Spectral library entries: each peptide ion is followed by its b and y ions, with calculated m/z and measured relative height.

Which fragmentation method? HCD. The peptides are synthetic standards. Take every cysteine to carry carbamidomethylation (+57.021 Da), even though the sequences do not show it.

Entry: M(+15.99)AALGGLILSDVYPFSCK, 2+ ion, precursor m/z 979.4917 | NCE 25
638.297 | 100 (y5); 1215.571 | 73 (y10); 1555.782 | 60 (y14); 1102.487 | 59 (y9); 1328.656 | 52 (y11)
290.117 | 48 (b3); 630.328 | 40 (b7); 743.412 | 38 (b8); 219.080 | 34 (b2); 801.360 | 32 (y6)
403.201 | 23 (b4); 1668.867 | 22 (y15); 1498.761 | 21 (y13); 856.496 | 19 (b9); 1015.455 | 17 (y8)
1320.687 | 16 (b13); 517.244 | 14 (b6); 1441.740 | 13 (y12); 394.175 | 12 (y3); 900.428 | 12 (y7)
1157.623 | 12 (b12); 460.222 | 11 (b5); 307.143 | 9 (y2); 1058.555 | 6 (b11); 870.455 | 5 (y16++)
943.528 | 5 (b10); 1739.904 | 5 (y16); 541.244 | 4 (y4); 834.937 | 4 (y15++); 147.113 | 2 (y1)
1564.808 | 2 (b15)

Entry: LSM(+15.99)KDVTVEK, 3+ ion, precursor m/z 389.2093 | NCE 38
147.113 | 100 (y1); 276.155 | 62 (y2); 476.271 | 49 (y4); 690.367 | 46 (y6); 201.123 | 44 (b2)
375.224 | 37 (y3); 818.462 | 28 (y7); 575.340 | 25 (y5); 409.735 | 9 (y7++); 591.281 | 9 (b5)
526.768 | 3 (y9++)

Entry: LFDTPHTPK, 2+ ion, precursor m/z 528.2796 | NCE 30
795.400 | 100 (y7); 579.325 | 35 (y5); 942.468 | 35 (y8); 261.160 | 29 (b2); 471.738 | 24 (y8++)
680.373 | 23 (y6); 244.166 | 19 (y2); 376.187 | 14 (b3); 345.213 | 12 (y3); 147.113 | 11 (y1)
340.690 | 6 (y6++); 482.272 | 6 (y4); 812.394 | 6 (b7); 398.203 | 5 (y7++); 477.234 | 5 (b4)
711.346 | 3 (b6)